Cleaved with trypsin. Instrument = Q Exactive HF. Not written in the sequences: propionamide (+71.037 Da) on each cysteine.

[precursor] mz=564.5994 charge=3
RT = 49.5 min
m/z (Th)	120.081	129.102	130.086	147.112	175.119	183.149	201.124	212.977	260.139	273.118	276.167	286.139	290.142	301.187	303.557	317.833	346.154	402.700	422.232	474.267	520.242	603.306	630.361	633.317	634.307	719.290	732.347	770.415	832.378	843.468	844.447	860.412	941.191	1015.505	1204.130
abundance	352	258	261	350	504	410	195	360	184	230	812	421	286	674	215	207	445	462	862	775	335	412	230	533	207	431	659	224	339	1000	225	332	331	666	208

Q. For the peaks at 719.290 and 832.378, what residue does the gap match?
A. Spacing 113.088 -> leucine or isoleucine (L/I), residue mass 113.084.

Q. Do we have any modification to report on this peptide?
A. Yes - oxidation on M4.

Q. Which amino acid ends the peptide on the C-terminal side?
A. Arginine, R.

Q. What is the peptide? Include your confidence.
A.
1. CLHM[Oxidation]FLQEEAIDR (confidence 99%)

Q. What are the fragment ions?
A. 120.081 = imm F; 175.119 = y1; 260.139 = a2; 273.118 = y2-NH3; 290.142 = y2; 474.267 = y4; 603.306 = y5; 634.307 = y10 2+; 719.290 = b5; 732.347 = y6; 832.378 = b6; 860.412 = y7

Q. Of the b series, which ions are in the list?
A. b5 and b6.

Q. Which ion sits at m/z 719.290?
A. Ion: b5. m/z: 719.290. Corresponds to the first 5 residues (CLHMF), charge 1+.

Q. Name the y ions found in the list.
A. y1, y2, y4, y5, y6, y7 and y10.

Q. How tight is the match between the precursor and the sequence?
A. We calculate m/z 564.6008, so the error is -2.6 ppm.